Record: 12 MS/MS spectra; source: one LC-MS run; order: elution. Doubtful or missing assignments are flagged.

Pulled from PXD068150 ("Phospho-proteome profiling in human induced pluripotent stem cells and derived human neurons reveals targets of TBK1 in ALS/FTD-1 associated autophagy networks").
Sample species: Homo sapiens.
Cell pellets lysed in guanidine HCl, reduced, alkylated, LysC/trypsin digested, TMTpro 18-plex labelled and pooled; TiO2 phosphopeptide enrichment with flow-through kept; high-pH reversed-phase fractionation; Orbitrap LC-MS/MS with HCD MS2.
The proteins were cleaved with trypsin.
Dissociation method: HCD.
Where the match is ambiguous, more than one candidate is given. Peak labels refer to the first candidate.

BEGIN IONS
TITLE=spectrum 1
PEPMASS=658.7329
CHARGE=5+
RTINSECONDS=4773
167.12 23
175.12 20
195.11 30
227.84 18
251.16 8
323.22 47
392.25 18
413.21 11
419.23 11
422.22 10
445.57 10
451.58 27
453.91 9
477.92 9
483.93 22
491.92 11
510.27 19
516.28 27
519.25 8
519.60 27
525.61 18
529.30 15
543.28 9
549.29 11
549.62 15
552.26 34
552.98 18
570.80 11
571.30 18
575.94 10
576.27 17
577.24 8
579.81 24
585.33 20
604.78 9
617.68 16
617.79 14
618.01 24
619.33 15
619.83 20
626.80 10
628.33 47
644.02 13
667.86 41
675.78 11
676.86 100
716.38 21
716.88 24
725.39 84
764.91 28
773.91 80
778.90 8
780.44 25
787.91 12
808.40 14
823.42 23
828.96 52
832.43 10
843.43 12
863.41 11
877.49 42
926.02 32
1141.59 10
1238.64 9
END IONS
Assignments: none made
Best hit: no reliable match

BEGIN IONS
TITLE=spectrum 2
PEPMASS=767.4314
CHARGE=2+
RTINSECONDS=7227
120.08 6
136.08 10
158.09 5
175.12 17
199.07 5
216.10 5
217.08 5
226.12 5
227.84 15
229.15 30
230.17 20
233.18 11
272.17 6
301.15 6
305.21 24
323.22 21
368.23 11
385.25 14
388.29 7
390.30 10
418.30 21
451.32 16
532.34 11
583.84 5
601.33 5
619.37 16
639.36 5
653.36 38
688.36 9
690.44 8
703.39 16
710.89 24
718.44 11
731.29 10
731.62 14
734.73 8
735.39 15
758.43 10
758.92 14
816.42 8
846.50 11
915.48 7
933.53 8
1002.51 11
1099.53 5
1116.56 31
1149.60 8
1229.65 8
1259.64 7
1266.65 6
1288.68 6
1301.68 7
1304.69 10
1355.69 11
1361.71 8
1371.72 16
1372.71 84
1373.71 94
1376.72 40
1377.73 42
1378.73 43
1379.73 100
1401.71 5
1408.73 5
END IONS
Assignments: y2 at 229.15; int NSV at 301.15; cleaved tag at 305.21; y3-NH3 at 368.23; y3 at 385.25; a1 at 390.30; b1 at 418.30; b2 at 532.34; y5 at 601.33; b3 at 619.37; b9 2+ at 653.36; y6 at 688.36; a4 at 690.44; b4 at 718.44; precursor-H2O 2+ at 758.43; precursor-NH3 2+ at 758.92; y7 at 816.42; b5 at 846.50; y8 at 915.48; b6 at 933.53; y9 at 1002.51; y10-NH3 at 1099.53; y10 at 1116.56; b8 at 1149.60; b9-NH3 at 1288.68
Best hit: [TMTpro]-LNSVQSSERPL (secure, 99%)

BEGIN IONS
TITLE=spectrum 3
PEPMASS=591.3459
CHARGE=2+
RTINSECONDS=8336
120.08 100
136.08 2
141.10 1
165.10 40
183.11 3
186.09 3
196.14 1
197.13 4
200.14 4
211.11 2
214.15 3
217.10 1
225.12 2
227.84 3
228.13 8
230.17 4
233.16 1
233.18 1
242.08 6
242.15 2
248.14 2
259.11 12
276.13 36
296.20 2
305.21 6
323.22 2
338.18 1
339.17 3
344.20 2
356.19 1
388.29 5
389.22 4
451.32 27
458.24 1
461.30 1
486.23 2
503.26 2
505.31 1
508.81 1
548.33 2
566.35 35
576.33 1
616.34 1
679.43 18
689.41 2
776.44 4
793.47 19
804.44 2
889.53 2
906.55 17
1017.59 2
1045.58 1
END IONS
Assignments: imm F at 120.08; int LN-CO at 200.14; int QL-CO at 214.15; int LN at 228.13; int QL at 242.15; a2 at 248.14; b2-NH3 at 259.11; b2 at 276.13; cleaved tag at 305.21; int QLN at 356.19; b3 at 389.22; y1 at 451.32; b4-NH3 at 486.23; b4 at 503.26; y6-H2O 2+ at 508.81; y2-H2O at 548.33; y2 at 566.35; b5 at 616.34; y3 at 679.43; y4-NH3 at 776.44; y4 at 793.47; y5-NH3 at 889.53; y5 at 906.55; y6-NH3 at 1017.59
Best hit: FQLNLDK[TMTpro] (secure, 98%)

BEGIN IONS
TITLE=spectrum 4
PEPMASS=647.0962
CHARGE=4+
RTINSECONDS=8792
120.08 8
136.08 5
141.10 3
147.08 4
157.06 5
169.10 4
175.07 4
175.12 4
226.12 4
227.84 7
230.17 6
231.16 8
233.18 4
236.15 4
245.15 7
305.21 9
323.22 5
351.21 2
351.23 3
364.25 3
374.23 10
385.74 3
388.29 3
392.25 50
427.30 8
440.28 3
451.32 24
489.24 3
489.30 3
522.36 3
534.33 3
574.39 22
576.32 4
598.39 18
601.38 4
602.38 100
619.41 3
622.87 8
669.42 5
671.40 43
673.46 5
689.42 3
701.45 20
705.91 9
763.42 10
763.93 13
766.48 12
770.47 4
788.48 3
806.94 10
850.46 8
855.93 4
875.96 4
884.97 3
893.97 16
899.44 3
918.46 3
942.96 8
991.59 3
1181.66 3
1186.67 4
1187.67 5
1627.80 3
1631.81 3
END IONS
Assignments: imm F at 120.08; int PA-CO at 141.10; int SS-CO at 147.08; int SS-H2O at 157.06; int PA at 169.10; int SS at 175.07; int PQ at 226.12; cleaved tag at 305.21; int PPR at 351.21; a1 at 364.25; b1 at 392.25; y1 at 451.32; b2 at 489.30; a3 at 574.39; int PPRPQ at 576.32; y2 at 598.39; b3 at 602.38; y8 2+ at 622.87; y3 at 669.42; y9 2+ at 671.40; a4 at 673.46; b4 at 701.45; y10-H3PO4 2+ at 705.91; y11-H3PO4 2+ at 763.42; y11-H3PO4 2+ isotope at 763.93; y4 at 766.48; b5-H2O at 770.47; b5 at 788.48; y12-H3PO4 2+ at 806.94; y13-H3PO4 2+ at 850.46; y12 2+ at 855.93; y14-H3PO4 2+ at 893.97; y13 2+ at 899.44; y14 2+ at 942.96; y6 at 991.59
Best hit: [TMTpro]-SPLVSSSDS[Phospho]PPRPQPAFK[TMTpro] (secure, 99%)

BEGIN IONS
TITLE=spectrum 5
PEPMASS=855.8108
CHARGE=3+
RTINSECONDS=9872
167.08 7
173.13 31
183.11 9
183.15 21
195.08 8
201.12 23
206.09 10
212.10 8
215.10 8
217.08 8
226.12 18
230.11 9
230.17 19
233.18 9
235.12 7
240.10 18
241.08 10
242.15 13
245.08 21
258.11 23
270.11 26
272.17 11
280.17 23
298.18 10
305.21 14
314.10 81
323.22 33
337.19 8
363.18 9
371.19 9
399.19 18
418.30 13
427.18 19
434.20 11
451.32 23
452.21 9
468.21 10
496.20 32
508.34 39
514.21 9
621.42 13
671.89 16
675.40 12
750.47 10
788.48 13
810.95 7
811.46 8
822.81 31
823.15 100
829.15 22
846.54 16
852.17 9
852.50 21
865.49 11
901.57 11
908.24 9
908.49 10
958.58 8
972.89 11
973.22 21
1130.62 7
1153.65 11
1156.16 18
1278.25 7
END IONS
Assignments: cleaved tag at 305.21; b1 at 418.30; y1 at 451.32; y3 at 621.42; y9 2+ at 671.89; b3 at 675.40; b4 at 788.48; b12-H3PO4 2+ at 810.95; b12-H3PO4 2+ isotope at 811.46; precursor-H3PO4 3+ at 822.81; precursor-H3PO4 3+ isotope at 823.15; y5 at 846.54; b5 at 901.57; b6 at 958.58
Best hit: [TMTpro]-LQELLGPS[Phospho]PQRDPQAVK[TMTpro] with an M+1 precursor (probable, 90%)

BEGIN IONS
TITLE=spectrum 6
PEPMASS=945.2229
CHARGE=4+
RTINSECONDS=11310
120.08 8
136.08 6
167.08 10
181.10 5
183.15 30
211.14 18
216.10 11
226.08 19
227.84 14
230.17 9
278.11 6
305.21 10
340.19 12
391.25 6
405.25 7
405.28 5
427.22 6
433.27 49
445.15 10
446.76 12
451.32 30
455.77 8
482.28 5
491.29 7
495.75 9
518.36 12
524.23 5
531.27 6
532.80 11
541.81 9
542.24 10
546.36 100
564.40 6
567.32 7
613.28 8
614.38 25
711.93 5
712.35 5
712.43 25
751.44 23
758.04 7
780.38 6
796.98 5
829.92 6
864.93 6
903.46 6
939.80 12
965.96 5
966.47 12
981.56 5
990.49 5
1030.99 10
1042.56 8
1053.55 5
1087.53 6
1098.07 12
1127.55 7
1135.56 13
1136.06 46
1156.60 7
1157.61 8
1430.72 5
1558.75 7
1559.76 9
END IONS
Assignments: imm Y at 136.08; int LP-CO at 183.15; int LP at 211.14; int SQ at 216.10; int NY at 278.11; cleaved tag at 305.21; int PLE at 340.19; a1 at 405.28; int PLES at 427.22; b1 at 433.27; y1 at 451.32; a2 at 518.36; int PLESD at 542.24; b2 at 546.36; int PLESDA at 613.28; y2 at 614.38; b4-H3PO4 at 712.43; y3 at 751.44; y11 2+ at 864.93; y13 2+ at 965.96; b7-H3PO4 at 981.56; b6-H2O at 990.49; y5 at 1042.56; y16 2+ at 1135.56; y6 at 1156.60; y6 isotope at 1157.61; y9 at 1558.75; y9 isotope at 1559.76
Best hit: [TMTpro]-QLPS[Phospho]PTATSQLPLESDAVEC[Carbamidomethyl]LNYQHYK[TMTpro] (secure, 99%)

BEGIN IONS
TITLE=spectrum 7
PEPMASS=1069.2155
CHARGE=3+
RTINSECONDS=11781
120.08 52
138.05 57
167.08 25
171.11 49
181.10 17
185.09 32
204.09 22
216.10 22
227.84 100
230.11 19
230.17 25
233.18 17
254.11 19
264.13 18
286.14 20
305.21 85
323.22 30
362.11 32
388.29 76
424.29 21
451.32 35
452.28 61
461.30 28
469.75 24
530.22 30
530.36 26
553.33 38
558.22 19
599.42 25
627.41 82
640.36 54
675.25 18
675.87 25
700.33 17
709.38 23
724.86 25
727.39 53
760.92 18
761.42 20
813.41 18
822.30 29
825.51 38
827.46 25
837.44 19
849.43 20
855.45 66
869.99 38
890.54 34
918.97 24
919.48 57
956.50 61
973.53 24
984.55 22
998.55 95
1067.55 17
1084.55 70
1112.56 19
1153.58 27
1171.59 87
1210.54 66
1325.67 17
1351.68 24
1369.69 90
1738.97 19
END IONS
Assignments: imm F at 120.08; int SP-H2O at 167.08; int LG at 171.11; int SP at 185.09; int SQ at 216.10; int QT at 230.11; int SPT at 286.14; cleaved tag at 305.21; int PPS[Phospho] at 362.11; a1 at 424.29; b1 at 452.28; int PK[TMTpro] at 530.36; b2 at 553.33; int PPK[TMTpro] at 627.41; b3 at 640.36; b4-H2O at 709.38; b4 at 727.39; y12-NH3 2+ at 813.41; int PTPPK[TMTpro] at 825.51; a5 at 827.46; b5-H2O at 837.44; y8 at 849.43; b5 at 855.45; y14-H3PO4 2+ at 869.99; y14 2+ at 918.97; b6 at 956.50; b13 2+ at 998.55; b7 at 1084.55; y11-H3PO4 at 1112.56; b8-H2O at 1153.58; b8 at 1171.59; y11 at 1210.54; b10-H2O at 1351.68; b10 at 1369.69; y14-H3PO4 at 1738.97
Best hit: [TMTpro]-FTSSQTQSPTPPK[TMTpro]PPS[Phospho]PSFELGLS (probable, 85%)

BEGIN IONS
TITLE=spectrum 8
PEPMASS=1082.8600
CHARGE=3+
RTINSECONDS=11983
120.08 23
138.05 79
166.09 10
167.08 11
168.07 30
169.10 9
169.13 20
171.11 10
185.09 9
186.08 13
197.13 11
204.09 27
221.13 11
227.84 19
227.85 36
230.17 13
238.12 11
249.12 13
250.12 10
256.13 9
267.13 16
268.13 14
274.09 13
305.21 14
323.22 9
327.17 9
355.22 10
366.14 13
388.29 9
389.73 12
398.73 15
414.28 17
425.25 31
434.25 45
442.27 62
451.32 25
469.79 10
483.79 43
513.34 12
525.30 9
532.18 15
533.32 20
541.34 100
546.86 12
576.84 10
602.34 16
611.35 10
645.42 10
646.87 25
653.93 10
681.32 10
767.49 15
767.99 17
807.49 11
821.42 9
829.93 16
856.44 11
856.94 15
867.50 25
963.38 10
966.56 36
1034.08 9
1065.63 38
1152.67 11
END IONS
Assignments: imm F at 120.08; y1 at 166.09; int SP-H2O at 167.08; int PA at 169.10; int VP-CO at 169.13; int AV at 171.11; int SP at 185.09; int VP at 197.13; int PAS-H2O at 238.12; y2-H2O at 249.12; int PAS at 256.13; y2 at 267.13; cleaved tag at 305.21; int PASA at 327.17; b4 2+ at 355.22; b5-H2O 2+ at 389.73; b5 2+ at 398.73; a1 at 414.28; b6-H2O 2+ at 425.25; b6 2+ at 434.25; b1 at 442.27; b7 2+ at 483.79; a2 at 513.34; int PASAVV at 525.30; b8 2+ at 533.32; b2 at 541.34; b9 2+ at 576.84; b10-H2O 2+ at 611.35; b11-H2O 2+ at 646.87; y6-H3PO4 at 681.32; b14 2+ at 829.93; b15-H2O 2+ at 856.44; b15-H2O 2+ isotope at 856.94; b6 at 867.50; y8 at 963.38; b7 at 966.56; b8 at 1065.63; b9 at 1152.67
Best hit: [TMTpro]-HVPASAVVSSAM[Oxidation]NSAPVLGTSPSS[Phospho]PTFTF (uncertain, 55%) or [TMTpro]-HVPASAVVSS[Phospho]AM[Oxidation]NSAPVLGTSPSSPTFTF (outside chance, 20%)

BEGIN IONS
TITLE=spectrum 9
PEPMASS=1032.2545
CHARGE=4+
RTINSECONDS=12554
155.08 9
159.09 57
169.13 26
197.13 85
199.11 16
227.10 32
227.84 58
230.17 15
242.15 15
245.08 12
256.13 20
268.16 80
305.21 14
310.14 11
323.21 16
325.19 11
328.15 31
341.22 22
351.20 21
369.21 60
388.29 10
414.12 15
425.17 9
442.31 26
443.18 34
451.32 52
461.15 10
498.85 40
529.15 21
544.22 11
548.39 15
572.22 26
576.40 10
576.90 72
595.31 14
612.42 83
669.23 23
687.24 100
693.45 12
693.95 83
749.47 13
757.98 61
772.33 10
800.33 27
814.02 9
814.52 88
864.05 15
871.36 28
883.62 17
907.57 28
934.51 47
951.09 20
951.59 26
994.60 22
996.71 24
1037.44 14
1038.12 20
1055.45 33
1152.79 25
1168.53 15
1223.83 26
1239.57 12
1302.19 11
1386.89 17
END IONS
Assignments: cleaved tag at 305.21; y2 2+ at 442.31; y1 at 451.32; y3 2+ at 498.85; y5 2+ at 612.42; y6 2+ at 693.95; y2 at 883.62; y3 at 996.71; y5 at 1223.83; y6 at 1386.89
Best hit: [TMTpro]-S[Phospho]FDVHK[TMTpro]S[Phospho]VM[Oxidation]AS[Phospho]C[Carbamidomethyl]SEYFYNILK[TMTpro]K[TMTpro] (outside chance, 10%) or [TMTpro]-S[Phospho]FDVHK[TMTpro]S[Phospho]VM[Oxidation]ASC[Carbamidomethyl]S[Phospho]EYFYNILK[TMTpro]K[TMTpro] (outside chance, 10%) or [TMTpro]-SFDVHK[TMTpro]S[Phospho]VM[Oxidation]AS[Phospho]C[Carbamidomethyl]S[Phospho]EYFYNILK[TMTpro]K[TMTpro] (outside chance, 10%) or [TMTpro]-S[Phospho]FDVHK[TMTpro]SVM[Oxidation]AS[Phospho]C[Carbamidomethyl]S[Phospho]EYFYNILK[TMTpro]K[TMTpro] (outside chance, 5%)

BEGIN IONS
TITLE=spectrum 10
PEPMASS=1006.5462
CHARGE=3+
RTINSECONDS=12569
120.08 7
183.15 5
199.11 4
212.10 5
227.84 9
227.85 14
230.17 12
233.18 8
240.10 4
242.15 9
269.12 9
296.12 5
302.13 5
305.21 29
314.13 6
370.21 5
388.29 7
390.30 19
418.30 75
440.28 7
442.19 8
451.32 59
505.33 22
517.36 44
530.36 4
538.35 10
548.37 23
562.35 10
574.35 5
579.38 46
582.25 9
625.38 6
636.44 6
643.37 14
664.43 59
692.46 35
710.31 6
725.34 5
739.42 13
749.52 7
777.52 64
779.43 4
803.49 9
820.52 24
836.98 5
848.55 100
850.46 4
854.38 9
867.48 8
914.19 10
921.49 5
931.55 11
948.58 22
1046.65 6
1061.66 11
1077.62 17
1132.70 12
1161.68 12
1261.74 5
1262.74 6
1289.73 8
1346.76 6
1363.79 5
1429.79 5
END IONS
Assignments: imm F at 120.08; int PT at 199.11; int LQ at 242.15; int PTD-H2O at 296.12; int TEA at 302.13; cleaved tag at 305.21; int PTD at 314.13; int LQQ at 370.21; a1 at 390.30; b1 at 418.30; int PTDQ at 442.19; y1 at 451.32; b2 at 517.36; y2-NH3 at 562.35; y2 at 579.38; a3 at 636.44; b3 at 664.43; y3 at 692.46; a4 at 749.52; b4 at 777.52; y4-NH3 at 803.49; y4 at 820.52; b5 at 848.55; y5-NH3 at 931.55; y5 at 948.58; b7 at 1046.65; y6 at 1061.66; y7 at 1132.70; b8 at 1161.68; y8 at 1261.74; y8 isotope at 1262.74; b9 at 1289.73; b10 at 1346.76; b11-H3PO4 at 1429.79
Best hit: [TMTpro]-IVFIAPTDQGT[Phospho]QTEALQQLQK[TMTpro] (favoured, 70%) or [TMTpro]-IVFIAPTDQGTQT[Phospho]EALQQLQK[TMTpro] (outside chance, 25%)

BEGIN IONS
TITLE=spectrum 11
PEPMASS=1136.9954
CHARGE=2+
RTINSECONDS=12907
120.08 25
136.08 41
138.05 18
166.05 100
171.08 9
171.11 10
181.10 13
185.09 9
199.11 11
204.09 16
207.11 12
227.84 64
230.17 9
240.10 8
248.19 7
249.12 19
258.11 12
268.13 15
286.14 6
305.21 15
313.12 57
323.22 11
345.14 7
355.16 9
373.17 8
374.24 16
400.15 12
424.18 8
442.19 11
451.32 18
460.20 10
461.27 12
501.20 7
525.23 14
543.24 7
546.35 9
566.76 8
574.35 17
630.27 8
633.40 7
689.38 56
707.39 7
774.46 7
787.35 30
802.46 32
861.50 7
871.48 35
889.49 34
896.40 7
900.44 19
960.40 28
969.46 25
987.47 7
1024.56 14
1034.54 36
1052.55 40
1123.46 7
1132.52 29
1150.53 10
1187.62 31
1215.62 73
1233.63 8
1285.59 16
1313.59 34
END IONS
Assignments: imm F at 120.08; imm Y at 136.08; y1 at 166.05; int PT-CO at 171.11; int PT-H2O at 181.10; int PT at 199.11; y2-CH4SO at 249.12; int PTS-H2O at 268.13; int PTS at 286.14; cleaved tag at 305.21; y2 at 313.12; int PTSS at 373.17; y3 at 400.15; int PTSSS at 460.20; b2-H3PO4 at 461.27; y4 at 501.20; int YYPT at 525.23; b3-H3PO4 at 574.35; b4-H3PO4 at 689.38; b4 at 787.35; b5-H3PO4 at 802.46; b6-H3PO4 at 889.49; y9-CH4SO at 896.40; b5 at 900.44; y9 at 960.40; b6-H2O at 969.46; b6 at 987.47; b7-H3PO4 at 1052.55; y10 at 1123.46; b7-H2O at 1132.52; b7 at 1150.53; b8-H3PO4 at 1215.62; a8 at 1285.59; b8 at 1313.59
Best hit: [TMTpro]-S[Phospho]SLDLSYYPTSSSTSFM[Oxidation] (favoured, 75%) or [TMTpro]-SS[Phospho]LDLSYYPTSSSTSFM[Oxidation] (outside chance, 20%)

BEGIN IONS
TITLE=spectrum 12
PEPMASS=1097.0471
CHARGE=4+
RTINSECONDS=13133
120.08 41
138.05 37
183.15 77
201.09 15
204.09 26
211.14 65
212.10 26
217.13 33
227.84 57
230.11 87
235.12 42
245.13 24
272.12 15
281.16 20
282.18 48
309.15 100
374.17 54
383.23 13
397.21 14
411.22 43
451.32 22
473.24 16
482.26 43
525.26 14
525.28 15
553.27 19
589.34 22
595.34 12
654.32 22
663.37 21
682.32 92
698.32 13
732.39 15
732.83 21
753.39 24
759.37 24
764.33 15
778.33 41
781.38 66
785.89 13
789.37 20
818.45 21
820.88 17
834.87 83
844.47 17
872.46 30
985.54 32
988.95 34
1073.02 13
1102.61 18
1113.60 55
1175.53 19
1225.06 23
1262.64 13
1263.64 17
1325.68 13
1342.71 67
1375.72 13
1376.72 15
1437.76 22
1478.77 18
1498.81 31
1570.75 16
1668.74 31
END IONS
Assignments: imm F at 120.08; y2-H2O at 212.10; y2 at 230.11; int AEA at 272.12; int PLA at 282.18; int PPN at 309.15; int PFE at 374.17; int PLAD at 397.21; int PLAE at 411.22; int PFEV at 473.24; int PLAEA at 482.26; int PLADQ at 525.26; int PPNPF at 553.27; int PHLLQ at 589.34; int PLAEAI at 595.34; b3 at 663.37; int PPNPFE at 682.32; b9 2+ at 698.32; b4-H3PO4 at 732.39; b10 2+ at 778.33; b11-H3PO4 2+ at 785.89; y7 at 818.45; b11 2+ at 834.87; b14 2+ at 988.95; b17 2+ at 1175.53; b18 2+ at 1225.06; y12-NH3 at 1325.68; y12 at 1342.71; b25 2+ at 1570.75; b11 at 1668.74
Best hit: [TMTpro]-RSDS[Phospho]M[Oxidation]TFLGC[Carbamidomethyl]IPPNPFEVPLAEAIPLADQPHLLQPN (uncertain, 55%) or [TMTpro]-RSDSM[Oxidation]T[Phospho]FLGC[Carbamidomethyl]IPPNPFEVPLAEAIPLADQPHLLQPN (outside chance, 30%)